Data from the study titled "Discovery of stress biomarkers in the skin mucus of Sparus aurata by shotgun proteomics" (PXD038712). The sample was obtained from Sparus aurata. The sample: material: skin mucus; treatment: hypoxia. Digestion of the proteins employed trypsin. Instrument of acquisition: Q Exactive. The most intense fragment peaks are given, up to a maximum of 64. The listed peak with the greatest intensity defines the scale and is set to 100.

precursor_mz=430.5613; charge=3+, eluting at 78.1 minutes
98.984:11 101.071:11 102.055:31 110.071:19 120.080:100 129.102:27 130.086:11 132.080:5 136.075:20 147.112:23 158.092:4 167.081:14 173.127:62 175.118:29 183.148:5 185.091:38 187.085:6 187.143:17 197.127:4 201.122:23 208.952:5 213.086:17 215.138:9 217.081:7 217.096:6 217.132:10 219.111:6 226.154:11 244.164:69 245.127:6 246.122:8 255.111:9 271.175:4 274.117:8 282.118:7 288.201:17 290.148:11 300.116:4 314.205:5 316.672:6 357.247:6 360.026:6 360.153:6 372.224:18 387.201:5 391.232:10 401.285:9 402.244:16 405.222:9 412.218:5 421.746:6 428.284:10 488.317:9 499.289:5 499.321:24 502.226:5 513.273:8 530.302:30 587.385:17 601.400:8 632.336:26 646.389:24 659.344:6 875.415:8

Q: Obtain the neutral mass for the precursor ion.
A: Subtract 1.00728 from the m/z and multiply the result by 3: 1288.662 Da.

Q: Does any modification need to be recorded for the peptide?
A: No, none.

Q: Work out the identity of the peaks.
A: y1 +R (175.118), y2 +L (288.201), y3 +N (402.244), y4 +Q (530.302), y5 +E (659.344), y7 +DT (875.415), b2 +SL (201.122), b3 +I (314.205), y1-NH3 (158.092), y2-NH3 (271.175), y4-NH3 (513.273), a2 (173.127), imm Q (101.071), imm E (102.055)

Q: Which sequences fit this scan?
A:
  SLITDTEQNLR | 99%
Probable co-eluting peptide: DPFAALPK (2+), giving y1 (147.112), b2 (213.086), y2 (244.164), y3 (357.247), b3 (360.153), y4 (428.284), y5 (499.321), b5 (502.226), y6 (646.389)